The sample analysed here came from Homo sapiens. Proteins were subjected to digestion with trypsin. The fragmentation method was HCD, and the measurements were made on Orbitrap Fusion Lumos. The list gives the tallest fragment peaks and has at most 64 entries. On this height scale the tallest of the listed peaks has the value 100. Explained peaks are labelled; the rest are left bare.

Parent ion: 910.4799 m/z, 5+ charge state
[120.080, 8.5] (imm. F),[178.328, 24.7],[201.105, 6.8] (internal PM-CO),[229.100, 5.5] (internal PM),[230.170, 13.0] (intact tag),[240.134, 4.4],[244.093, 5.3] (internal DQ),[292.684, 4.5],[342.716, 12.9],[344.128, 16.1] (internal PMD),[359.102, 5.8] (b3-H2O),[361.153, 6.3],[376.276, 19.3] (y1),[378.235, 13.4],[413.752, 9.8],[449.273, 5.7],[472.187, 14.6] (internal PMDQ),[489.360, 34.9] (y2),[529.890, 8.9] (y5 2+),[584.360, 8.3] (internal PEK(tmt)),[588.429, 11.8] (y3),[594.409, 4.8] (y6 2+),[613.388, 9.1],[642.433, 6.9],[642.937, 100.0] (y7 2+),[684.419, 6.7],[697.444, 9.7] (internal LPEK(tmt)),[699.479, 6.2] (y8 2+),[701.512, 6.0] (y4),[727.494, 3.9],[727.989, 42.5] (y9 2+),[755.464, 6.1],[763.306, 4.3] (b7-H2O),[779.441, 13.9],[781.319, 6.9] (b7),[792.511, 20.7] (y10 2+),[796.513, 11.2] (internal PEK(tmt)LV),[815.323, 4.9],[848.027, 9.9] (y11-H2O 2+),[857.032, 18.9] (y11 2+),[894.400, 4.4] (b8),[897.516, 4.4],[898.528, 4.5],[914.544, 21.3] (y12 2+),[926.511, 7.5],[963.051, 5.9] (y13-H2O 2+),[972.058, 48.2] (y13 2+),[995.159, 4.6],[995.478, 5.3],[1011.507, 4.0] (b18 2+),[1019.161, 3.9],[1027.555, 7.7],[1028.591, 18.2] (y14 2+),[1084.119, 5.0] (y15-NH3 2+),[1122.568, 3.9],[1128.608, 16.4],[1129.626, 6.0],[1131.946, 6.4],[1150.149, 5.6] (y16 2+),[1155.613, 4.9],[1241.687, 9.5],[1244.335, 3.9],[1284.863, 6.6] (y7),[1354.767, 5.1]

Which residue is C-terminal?
That is lysine (K).

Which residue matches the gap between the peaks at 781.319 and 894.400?
A difference of 113.081 is observed; it matches leucine or isoleucine (L/I), residue mass 113.084.

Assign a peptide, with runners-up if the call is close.
C(cam)SEGSFLLTTFPRPVTVEPMDQLDDEEGLPEK(tmt)LVIK(tmt)
P(correct): 99%

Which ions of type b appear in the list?
b7, b8 and b18.

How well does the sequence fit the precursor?
Theory gives m/z 910.4790; the error is then +1.0 ppm.

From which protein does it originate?
Non-POU domain-containing octamer-binding protein (NONO, Q15233), residues 208 to 243.

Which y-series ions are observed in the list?
y1, y2, y3, y4, y5, y6, y7, y8, y9, y10, y11, y12, y13, y14 and y16.